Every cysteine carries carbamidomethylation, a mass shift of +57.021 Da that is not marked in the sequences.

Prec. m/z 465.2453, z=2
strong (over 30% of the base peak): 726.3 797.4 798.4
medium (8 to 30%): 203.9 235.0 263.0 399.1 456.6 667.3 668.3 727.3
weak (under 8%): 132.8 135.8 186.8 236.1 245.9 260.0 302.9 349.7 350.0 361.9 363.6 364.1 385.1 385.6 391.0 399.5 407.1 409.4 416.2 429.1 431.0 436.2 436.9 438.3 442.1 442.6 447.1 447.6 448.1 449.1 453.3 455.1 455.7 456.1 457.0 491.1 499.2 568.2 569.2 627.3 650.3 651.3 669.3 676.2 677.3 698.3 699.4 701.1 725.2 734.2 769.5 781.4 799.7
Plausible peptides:
1) YVVHQVAN (prob. 99%)
Elemental formula: C42H64N12O12
Monoisotopic mass: 928.4767 Da
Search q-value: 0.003
Precursor neutral mass: 928.476 Da
Cleavage: one end was not made by the enzyme
Residues the ladder does not order: Y1-V2, Q5-V6
Fragment assignments:
y2 +AN: 203.9
y5 +HQV: 568.2
y6 +V: 667.3
b2 +YV: 263.0
b4 +VH: 499.2
b6 +QV: 726.3
b7 +A: 797.4
b7 2+: 399.1
y6-NH3: 650.3
a2: 235.0
a6: 698.3
y5 iso1: 569.2
y6-NH3 iso1: 651.3
y6 iso1: 668.3
b6 iso1: 727.3
b7 iso1: 798.4

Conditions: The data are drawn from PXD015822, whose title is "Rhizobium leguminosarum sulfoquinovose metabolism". organism=Rhizobium cf. leguminosarum. Sample details: material: whole cell lysate; treatment: sulfoquinovose. Enzymatic digestion was performed using trypsin. The instrument in this experiment was LTQ Orbitrap Elite; ions were fragmented by CID. Fragment masses are of low resolution, good to about 0.5 m/z.